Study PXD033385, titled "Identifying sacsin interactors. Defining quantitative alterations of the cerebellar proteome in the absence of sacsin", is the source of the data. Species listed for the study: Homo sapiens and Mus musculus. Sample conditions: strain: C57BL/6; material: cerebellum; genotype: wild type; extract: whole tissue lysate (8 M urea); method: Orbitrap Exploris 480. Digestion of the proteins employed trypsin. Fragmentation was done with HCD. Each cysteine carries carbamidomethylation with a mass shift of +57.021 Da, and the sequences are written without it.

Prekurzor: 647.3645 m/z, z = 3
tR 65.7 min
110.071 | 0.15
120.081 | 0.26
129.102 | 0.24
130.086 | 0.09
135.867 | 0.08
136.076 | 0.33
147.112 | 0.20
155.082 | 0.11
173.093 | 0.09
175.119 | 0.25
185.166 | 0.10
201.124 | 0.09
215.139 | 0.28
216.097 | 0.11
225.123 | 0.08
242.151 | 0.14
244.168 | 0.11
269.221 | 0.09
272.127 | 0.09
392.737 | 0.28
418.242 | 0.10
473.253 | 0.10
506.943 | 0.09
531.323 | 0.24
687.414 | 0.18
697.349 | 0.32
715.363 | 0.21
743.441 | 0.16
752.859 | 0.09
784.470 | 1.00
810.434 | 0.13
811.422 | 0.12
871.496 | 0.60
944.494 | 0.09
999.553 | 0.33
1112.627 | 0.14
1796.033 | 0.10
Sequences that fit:
* ELTGSNLLLQSPGVLTAAR 99%
Calculated mass: 1939.0738 Da; Intensity explained: 66%; Taxon: Mus musculus; Observed mass: 1939.072 Da; Order not shown by the fragments: E1-L7, G13-V14, T16-A18
Ion assignments: 155.082: int(PG), 173.093: int(TA), 175.119: y1, 215.139: a2, 216.097: int(QS), 225.123: b2-H2O, 242.151: int(LQ), 392.737: y8++, 418.242: y4, 531.323: y5, 687.414: y7, 697.349: b7-H2O, 715.363: b7, 784.470: y8, 810.434: b8-H2O, 811.422: b8-NH3, 871.496: y9, 999.553: y10, 1112.627: y11